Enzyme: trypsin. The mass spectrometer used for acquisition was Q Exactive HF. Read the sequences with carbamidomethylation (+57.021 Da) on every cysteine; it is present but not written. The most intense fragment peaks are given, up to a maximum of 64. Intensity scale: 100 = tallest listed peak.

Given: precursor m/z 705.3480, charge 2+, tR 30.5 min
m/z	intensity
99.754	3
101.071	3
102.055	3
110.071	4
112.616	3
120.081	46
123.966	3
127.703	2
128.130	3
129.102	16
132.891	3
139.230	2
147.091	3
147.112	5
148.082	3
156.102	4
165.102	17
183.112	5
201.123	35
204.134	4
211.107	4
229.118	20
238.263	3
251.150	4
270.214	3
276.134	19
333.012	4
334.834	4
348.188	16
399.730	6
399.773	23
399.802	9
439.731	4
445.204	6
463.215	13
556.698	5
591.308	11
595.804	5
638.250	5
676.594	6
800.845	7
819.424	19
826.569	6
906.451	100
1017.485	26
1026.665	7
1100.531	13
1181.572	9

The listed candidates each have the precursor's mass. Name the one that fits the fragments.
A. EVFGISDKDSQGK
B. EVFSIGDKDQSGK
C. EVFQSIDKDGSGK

Choice C (EVFQSIDKDGSGK).

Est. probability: 0.99
Peak labels:
101.071: imm(Q)
102.055: a1
120.081: imm(F)
129.102: y1-H2O
147.112: y1
201.123: a2
204.134: y2
211.107: b2-H2O
229.118: b2
276.134: internal FQ
348.188: y4
445.204: y5-H2O
463.215: y5
591.308: y6
819.424: y8
906.451: y9
1017.485: y10-NH3
1181.572: y11